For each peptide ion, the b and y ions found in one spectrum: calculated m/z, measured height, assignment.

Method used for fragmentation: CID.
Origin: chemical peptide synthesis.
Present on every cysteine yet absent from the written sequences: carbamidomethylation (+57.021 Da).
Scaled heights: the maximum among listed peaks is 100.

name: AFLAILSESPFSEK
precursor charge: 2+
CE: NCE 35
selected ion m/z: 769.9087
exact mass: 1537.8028
(694.34,100%) (y6)
(910.42,93%) (y8)
(607.31,61%) (y5)
(1023.50,59%) (y9)
(629.40,55%) (b6)
(823.38,41%) (y7)
(516.32,39%) (b5)
(845.48,38%) (b8)
(932.51,35%) (b9)
(716.43,26%) (b7)
(403.23,18%) (b4)
(1136.58,17%) (y10)
(332.20,9%) (b3)
(363.19,8%) (y3)
(1176.63,8%) (b11)
(660.86,7%) (y12²⁺)
(1392.70,6%) (b13)
(1207.62,5%) (y11)
(1263.66,4%) (b12)
(510.26,3%) (y4)
(276.16,2%) (y2)
(604.31,2%) (y11²⁺)
(1320.70,2%) (y12)

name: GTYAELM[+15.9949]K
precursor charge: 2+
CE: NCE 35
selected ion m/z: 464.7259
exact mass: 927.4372
(385.69,100%) (y6²⁺)
(770.38,61%) (y6)
(607.31,51%) (y5)
(536.27,29%) (y4)
(304.16,22%) (y5²⁺)
(393.18,12%) (b4)
(159.08,10%) (b2)
(407.23,10%) (y3)
(782.34,10%) (b7)
(322.14,6%) (b3)
(522.22,6%) (b5)
(147.11,4%) (y1)
(294.15,4%) (y2)
(436.22,4%) (y7²⁺)
(635.30,4%) (b6)

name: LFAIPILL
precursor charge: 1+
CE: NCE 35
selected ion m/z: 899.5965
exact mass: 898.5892
(455.32,100%) (y4)
(768.50,62%) (b7)
(655.42,46%) (b6)
(542.33,9%) (b5)
(445.28,8%) (b4)
(568.41,7%) (y5)
(332.20,6%) (b3)
(639.44,3%) (y6)
(786.51,2%) (y7)
(261.16,1%) (b2)

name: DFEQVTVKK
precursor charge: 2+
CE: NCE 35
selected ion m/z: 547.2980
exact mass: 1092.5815
(489.78,100%) (y8²⁺)
(702.45,41%) (y6)
(831.49,35%) (y7)
(475.32,31%) (y4)
(574.39,25%) (y5)
(263.10,16%) (b2)
(520.20,15%) (b4)
(416.25,11%) (y7²⁺)
(374.28,10%) (y3)
(392.15,10%) (b3)
(275.21,9%) (y2)
(619.27,8%) (b5)
(720.32,4%) (b6)
(819.39,3%) (b7)
(474.25,1%) (b8²⁺)

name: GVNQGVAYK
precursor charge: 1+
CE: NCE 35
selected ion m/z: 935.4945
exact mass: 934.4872
(779.40,100%) (y7)
(537.30,96%) (y5)
(381.21,59%) (y3)
(789.39,56%) (b8)
(626.33,36%) (b7)
(480.28,30%) (y4)
(555.29,26%) (b6)
(665.36,24%) (y6)
(399.20,14%) (b4)
(310.18,9%) (y2)
(456.22,6%) (b5)
(271.14,3%) (b3)
(878.47,3%) (y8)

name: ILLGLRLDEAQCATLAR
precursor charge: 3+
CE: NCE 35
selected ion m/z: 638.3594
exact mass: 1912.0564
(843.95,100%) (y15²⁺)
(691.36,22%) (y6)
(787.41,16%) (y14²⁺)
(531.32,11%) (y5)
(819.41,9%) (y7)
(460.29,8%) (y4)
(611.86,8%) (b11²⁺)
(834.46,7%) (b15²⁺)
(900.49,7%) (y16²⁺)
(227.18,6%) (b2)
(777.92,6%) (b14²⁺)
(624.31,5%) (y11²⁺)
(727.40,5%) (b13²⁺)
(702.36,4%) (y12²⁺)
(359.24,3%) (y3)
(410.21,3%) (y7²⁺)
(547.83,3%) (b10²⁺)
(758.90,3%) (y13²⁺)
(779.55,3%) (b7)
(1094.66,3%) (b10)
(246.16,2%) (y2)
(340.26,2%) (b3)
(510.36,2%) (b5)
(512.31,2%) (b9²⁺)
(869.98,2%) (b16²⁺)
(894.58,2%) (b8)
(1023.62,2%) (b9)
(1222.72,2%) (b11)
(346.18,1%) (y6²⁺)
(445.73,1%) (y8²⁺)
(567.76,1%) (y10²⁺)
(666.47,1%) (b6)
(890.45,1%) (y8)

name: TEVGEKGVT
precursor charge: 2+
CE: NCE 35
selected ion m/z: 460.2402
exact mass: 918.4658
(689.38,100%) (y7)
(231.10,67%) (b2)
(590.31,46%) (y6)
(800.41,40%) (b8)
(202.63,24%) (y4²⁺)
(330.17,20%) (b3)
(387.19,10%) (b4)
(400.71,10%) (b8²⁺)
(404.25,4%) (y4)
(345.20,2%) (y7²⁺)
(516.23,2%) (b5)
(533.29,2%) (y5)
(644.33,2%) (b6)
(701.35,2%) (b7)
(409.72,1%) (y8²⁺)

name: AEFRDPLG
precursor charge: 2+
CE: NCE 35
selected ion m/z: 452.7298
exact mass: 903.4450
(401.20,100%) (y4)
(415.21,55%) (b7²⁺)
(704.37,22%) (y6)
(201.09,9%) (b2)
(619.28,6%) (b5)
(286.18,5%) (y3)
(358.67,4%) (b6²⁺)
(716.34,4%) (b6)
(417.21,3%) (y7²⁺)
(557.30,3%) (y5)
(504.26,2%) (b4)